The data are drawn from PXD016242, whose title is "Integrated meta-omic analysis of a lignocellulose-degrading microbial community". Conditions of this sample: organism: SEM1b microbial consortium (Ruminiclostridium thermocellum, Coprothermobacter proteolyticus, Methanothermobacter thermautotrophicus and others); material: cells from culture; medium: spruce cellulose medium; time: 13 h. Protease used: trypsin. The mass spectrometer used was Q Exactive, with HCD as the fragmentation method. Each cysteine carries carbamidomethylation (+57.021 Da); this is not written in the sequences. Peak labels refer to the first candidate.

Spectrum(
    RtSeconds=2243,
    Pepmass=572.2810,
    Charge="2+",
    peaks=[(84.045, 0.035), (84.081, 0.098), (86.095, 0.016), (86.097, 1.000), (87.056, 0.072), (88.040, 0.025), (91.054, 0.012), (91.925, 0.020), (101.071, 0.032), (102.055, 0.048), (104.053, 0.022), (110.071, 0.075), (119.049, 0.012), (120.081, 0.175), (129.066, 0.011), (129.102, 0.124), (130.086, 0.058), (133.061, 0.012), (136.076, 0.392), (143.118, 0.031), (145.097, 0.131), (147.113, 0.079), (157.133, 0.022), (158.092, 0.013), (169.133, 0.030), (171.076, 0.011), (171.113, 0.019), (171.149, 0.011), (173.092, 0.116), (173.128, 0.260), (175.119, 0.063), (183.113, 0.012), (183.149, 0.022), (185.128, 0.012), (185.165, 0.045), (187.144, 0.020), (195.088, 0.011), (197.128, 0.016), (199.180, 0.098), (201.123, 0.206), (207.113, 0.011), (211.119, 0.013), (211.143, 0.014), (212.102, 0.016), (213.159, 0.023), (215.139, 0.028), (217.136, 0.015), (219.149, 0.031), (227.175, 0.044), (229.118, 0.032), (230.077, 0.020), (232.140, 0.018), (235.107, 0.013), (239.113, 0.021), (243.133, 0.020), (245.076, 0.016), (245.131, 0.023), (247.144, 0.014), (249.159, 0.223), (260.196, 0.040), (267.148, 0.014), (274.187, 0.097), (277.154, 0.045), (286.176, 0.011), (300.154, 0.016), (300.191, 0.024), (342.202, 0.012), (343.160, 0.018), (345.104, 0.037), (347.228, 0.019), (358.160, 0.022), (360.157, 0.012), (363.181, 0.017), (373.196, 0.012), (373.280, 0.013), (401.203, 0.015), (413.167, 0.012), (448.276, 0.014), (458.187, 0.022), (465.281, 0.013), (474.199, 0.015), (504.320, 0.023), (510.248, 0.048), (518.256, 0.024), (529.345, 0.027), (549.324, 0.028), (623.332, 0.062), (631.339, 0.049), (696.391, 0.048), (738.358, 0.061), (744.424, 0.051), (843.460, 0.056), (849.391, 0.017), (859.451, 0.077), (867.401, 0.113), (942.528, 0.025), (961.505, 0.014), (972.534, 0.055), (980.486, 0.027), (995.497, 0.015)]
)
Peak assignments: y1 +R at 175.119, y2 +G at 232.140, y3 +M at 363.181, y4 +F at 510.248, y5 +I at 623.332, y6 +D at 738.358, y7 +E at 867.401, y8 +L at 980.486, b2 +YL at 277.154, y1-NH3 at 158.092, y7-H2O at 849.391, a2 at 249.159, int(LE-CO) at 215.139, int(DI) at 229.118, int(LE) at 243.133, int(ED) at 245.076, int(LED) at 358.160, imm E-H2O at 84.045, imm L/I at 86.097, imm D at 88.040, imm E at 102.055, imm M at 104.053, imm F at 120.081, imm Y at 136.076
Peptide call: YLEDIFMGR
Match probability: 0.99
Modifications: none | Theoretical neutral mass: 1142.5430 Da | Error: +3.9 ppm | Explained intensity: 47% | Backbone bonds with an ion: 8 of 8 | Neutral mass: 1142.547 Da | Residues whose order the peaks leave open: none
Probably mixed in: SLVFFTTSLK, charge 2, m/z 571.83; its peaks: y1 at 147.113, b2 at 201.123, y2 at 260.196, b3 at 300.191, y3 at 347.228, y4 at 448.276, y5 at 549.324, y6 at 696.391, y7 at 843.460, y8 at 942.528